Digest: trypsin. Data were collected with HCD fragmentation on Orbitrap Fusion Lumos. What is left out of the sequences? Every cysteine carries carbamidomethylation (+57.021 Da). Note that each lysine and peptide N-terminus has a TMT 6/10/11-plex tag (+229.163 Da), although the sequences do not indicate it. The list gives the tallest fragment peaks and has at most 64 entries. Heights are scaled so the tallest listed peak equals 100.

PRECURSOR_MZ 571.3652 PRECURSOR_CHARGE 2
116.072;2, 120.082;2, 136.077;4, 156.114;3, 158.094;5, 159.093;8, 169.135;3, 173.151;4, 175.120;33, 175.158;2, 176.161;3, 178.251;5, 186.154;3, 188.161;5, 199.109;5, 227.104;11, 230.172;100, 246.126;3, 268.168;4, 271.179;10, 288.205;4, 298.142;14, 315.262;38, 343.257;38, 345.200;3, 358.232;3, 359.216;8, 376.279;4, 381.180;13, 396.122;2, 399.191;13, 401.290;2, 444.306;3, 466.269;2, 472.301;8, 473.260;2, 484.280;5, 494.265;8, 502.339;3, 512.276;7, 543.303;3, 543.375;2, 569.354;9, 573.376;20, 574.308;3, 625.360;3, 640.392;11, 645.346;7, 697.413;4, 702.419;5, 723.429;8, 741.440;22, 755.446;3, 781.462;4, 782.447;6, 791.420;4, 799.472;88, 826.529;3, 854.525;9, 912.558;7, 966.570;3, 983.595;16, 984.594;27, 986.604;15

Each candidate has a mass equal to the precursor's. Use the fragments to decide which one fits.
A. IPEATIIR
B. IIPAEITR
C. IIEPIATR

A
Matching the b and y ions to the spectrum gives 12 for A, 3 for B and 3 for C.

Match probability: 99%
Peak labels:
158.094 → y1-NH3
175.120 → y1
199.109 → int. PE-CO
227.104 → int. PE
230.172 → intact tag
271.179 → y2-NH3
288.205 → y2
298.142 → int. PEA
315.262 → a1
343.257 → b1
399.191 → int. PEAT
401.290 → y3
502.339 → y4
512.276 → int. PEATI
569.354 → b3
573.376 → y5
625.360 → int. PEATII
640.392 → b4
702.419 → y6
723.429 → b5-H2O
741.440 → b5
781.462 → y7-H2O
782.447 → y7-NH3
799.472 → y7
826.529 → a6
854.525 → b6